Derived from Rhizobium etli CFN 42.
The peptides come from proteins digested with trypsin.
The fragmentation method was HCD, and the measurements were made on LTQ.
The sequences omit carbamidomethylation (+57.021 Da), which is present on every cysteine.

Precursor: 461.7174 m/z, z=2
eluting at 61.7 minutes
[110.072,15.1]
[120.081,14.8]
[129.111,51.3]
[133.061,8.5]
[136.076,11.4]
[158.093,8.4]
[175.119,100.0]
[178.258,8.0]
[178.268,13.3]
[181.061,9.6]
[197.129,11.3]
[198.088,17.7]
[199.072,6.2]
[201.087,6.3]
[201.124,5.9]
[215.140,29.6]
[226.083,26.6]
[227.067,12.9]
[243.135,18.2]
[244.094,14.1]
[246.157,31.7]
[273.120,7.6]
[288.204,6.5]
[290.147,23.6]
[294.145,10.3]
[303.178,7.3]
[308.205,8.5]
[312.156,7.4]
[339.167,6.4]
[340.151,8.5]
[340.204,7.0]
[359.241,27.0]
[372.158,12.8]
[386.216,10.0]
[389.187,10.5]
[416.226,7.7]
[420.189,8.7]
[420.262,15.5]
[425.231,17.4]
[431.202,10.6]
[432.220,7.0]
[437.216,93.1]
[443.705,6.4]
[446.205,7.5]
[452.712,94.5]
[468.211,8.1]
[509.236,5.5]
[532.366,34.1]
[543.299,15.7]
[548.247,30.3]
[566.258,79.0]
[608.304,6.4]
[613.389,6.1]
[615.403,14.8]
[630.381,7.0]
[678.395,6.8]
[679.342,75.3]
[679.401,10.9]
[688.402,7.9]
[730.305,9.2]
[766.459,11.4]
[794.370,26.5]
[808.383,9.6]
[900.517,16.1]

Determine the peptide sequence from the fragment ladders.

The precursor is at m/z 461.7174, its charge is 2+, and its neutral mass is 921.420 Da.

y series (read from the C-terminus; start 19.018, water plus a proton):
y1 175.119: +156.101 = R
y2 290.147: +115.028 = D
y3 437.216: +147.069 = F
y4 566.258: +129.042 = E
y5 679.342: +113.084 = L/I
y6 794.370: +115.028 = D
From the final y ion to the full peptide (MH+): 128.06 = Q

This spectrum was matched to QDLEFDR, which has a computed mass of 921.419 Da. Telling L from I takes more than these masses.

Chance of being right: 99%
Annotation: 120.081 (Imm-F) | 158.093 (y1-NH3) | 175.119 (y1) | 215.140 (LE-CO internal) | 226.083 (b2-H2O) | 227.067 (b2-NH3) | 243.135 (LE internal) | 244.094 (b2) | 273.120 (y2-NH3) | 290.147 (y2) | 339.167 (b3-H2O) | 340.151 (b3-NH3) | 420.189 (y3-NH3) | 437.216 (y3) | 452.712 (prec-H2O++) | 468.211 (b4-H2O) | 548.247 (y4-H2O) | 566.258 (y4) | 679.342 (y5) | 730.305 (b6-H2O) | 794.370 (y6)